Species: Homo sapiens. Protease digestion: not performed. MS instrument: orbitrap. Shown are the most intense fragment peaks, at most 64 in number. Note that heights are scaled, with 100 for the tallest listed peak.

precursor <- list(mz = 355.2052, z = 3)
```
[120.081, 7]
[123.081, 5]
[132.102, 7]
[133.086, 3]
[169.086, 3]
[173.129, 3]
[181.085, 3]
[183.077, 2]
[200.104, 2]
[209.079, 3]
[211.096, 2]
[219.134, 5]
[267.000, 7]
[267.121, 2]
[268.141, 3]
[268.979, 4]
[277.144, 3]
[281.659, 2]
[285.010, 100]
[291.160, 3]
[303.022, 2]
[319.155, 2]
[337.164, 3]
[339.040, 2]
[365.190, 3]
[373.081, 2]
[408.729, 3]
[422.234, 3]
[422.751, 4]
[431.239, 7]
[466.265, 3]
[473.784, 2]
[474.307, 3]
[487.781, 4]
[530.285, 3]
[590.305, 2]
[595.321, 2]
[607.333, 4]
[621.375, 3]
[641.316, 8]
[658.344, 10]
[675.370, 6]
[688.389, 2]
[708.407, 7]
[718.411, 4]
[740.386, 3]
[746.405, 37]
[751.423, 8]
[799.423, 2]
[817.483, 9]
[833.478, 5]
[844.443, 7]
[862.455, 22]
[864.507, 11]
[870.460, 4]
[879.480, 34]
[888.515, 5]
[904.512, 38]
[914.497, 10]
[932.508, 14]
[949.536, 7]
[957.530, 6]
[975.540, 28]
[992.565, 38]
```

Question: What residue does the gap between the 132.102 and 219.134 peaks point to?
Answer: They sit 87.032 apart, and that matches serine (S) (residue mass 87.032).

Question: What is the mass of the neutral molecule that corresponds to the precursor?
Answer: 1062.594 Da, obtained as 3 × (m/z − 1.00728).

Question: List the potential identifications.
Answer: {"AQRSFRVSI": "99%"}

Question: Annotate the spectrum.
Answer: [(132.10, "y1"), (219.13, "y2"), (474.31, "y4"), (621.38, "y5"), (708.41, "y6"), (864.51, "y7"), (992.57, "y8"), (200.10, "b2"), (590.31, "b5"), (746.41, "b6"), (932.51, "b8"), (975.54, "y8-NH3"), (487.78, "y8-H2O++"), (183.08, "b2-NH3"), (914.50, "b8-H2O"), (718.41, "a6"), (904.51, "a8"), (120.08, "F immonium")]

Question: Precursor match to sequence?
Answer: The error is +0.3 ppm, given a calculated m/z of 355.2051.

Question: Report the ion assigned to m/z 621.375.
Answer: m/z 621.375 is labelled y5, which refers to the last 5 residues (FRVSI), charge 1+.

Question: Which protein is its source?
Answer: Intermembrane lipid transfer protein VPS13C (VPS13C, Q709C8), residues 1233 to 1241.